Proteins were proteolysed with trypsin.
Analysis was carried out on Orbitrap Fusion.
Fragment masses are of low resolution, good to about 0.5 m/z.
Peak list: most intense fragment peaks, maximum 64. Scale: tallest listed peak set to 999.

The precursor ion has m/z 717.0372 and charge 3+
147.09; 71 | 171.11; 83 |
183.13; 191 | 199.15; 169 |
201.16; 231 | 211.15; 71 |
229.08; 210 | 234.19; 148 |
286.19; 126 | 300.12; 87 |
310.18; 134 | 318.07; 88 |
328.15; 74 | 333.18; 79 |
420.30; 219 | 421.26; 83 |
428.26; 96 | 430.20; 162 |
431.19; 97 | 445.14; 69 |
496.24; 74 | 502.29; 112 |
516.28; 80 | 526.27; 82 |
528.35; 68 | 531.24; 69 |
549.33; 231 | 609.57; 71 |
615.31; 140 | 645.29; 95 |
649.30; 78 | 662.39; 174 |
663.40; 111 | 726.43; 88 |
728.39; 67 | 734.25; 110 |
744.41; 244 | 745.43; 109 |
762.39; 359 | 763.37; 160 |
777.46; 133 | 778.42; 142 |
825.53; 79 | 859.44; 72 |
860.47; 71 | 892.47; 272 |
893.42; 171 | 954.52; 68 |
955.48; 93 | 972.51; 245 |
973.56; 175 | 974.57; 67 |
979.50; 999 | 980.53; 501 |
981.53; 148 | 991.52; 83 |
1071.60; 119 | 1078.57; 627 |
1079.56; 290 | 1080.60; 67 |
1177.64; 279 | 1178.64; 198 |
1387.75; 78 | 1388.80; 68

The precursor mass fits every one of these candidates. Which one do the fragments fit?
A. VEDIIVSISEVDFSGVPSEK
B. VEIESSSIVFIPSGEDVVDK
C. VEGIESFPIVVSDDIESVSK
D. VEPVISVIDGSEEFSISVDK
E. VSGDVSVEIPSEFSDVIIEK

C - VEGIESFPIVVSDDIESVSK. Number of matched b and y ions: 2 for A, 4 for B, 20 for C, 3 for D and 4 for E.

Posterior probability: 0.99
What each peak is: 979.50: y9; 1078.57: y10; 980.53: y9 iso1; 762.39: b7; 1079.56: y10 iso1; 1177.64: y11; 892.47: y8; 972.51: b9; 744.41: b7-H2O or b14(2+); 549.33: y5; 201.16: a2; 420.30: y4; 229.08: b2; 1178.64: y11 iso1; 973.56: b9 iso1; 662.39: y6; 893.42: y8 iso1; 763.37: b7 iso1; 234.19: y2; 615.31: b6; 777.46: y7; 286.19: b3; 1071.60: b10; 421.26: y4 iso1; 333.18: y3; 1387.75: y13; 859.44: b8; 211.15: b2-H2O; 147.09: y1; 954.52: b9-H2O; 528.35: b5; 1388.80: y13 iso1